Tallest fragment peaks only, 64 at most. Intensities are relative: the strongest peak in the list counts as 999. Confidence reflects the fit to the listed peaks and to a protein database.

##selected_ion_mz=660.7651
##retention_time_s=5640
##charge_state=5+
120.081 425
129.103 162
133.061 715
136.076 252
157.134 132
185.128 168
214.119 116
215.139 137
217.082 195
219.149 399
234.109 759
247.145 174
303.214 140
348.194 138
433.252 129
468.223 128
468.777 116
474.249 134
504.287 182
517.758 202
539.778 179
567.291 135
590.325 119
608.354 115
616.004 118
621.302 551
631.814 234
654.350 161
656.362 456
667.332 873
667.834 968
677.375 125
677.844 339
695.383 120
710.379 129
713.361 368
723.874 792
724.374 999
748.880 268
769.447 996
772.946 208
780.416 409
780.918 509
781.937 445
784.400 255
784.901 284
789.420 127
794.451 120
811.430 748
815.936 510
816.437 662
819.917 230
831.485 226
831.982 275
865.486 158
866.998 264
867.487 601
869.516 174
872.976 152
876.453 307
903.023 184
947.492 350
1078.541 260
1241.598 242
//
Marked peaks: 303.214 is y2, 590.325 is y5, 789.420 is y7, 876.453 is y8, 947.492 is y9, 474.249 is y9++, 1078.541 is y10, 1241.598 is y11, 621.302 is y11++, 677.844 is y12++, 713.361 is y13++, 748.880 is y14++, 784.400 is y15++, 819.917 is y16++, 811.430 is y24+++, 656.362 is b6, 769.447 is b7, 831.485 is b16++, 866.998 is b17++, 772.946 is b15-H2O++, 214.119 is int(AAA), 348.194 is int(AIY), 608.354 is int(PGRSPI), 136.076 is immonium Y, 784.901 is y15++ isotope, 831.982 is b16++ isotope
Possible sequences:
1. KAVELDLVPGRSPISVAAAAIYMASQASAEKR (99%)
Molecular formula: C144H243N41O45S
Monoisotopic mass: 3298.7707 Da
Error: +5.6 ppm
Explained intensity: 38%
Bonds covered: 15 of 31
Protein match: Transcription initiation factor IIB (GTF2B, Q00403)
Protein positions: 238-269
Species: Homo sapiens

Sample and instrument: Sample from Homo sapiens. Recorded for this sample: extract: whole proteome; method: triplex SILAC (light/medium/heavy), basic reversed-phase fractionation, Q Exactive; silac mix: light DMSO, medium lenalidomide 1 uM, heavy lenalidomide 10 uM; fraction: 11. The digestion used trypsin. Fragmentation: HCD.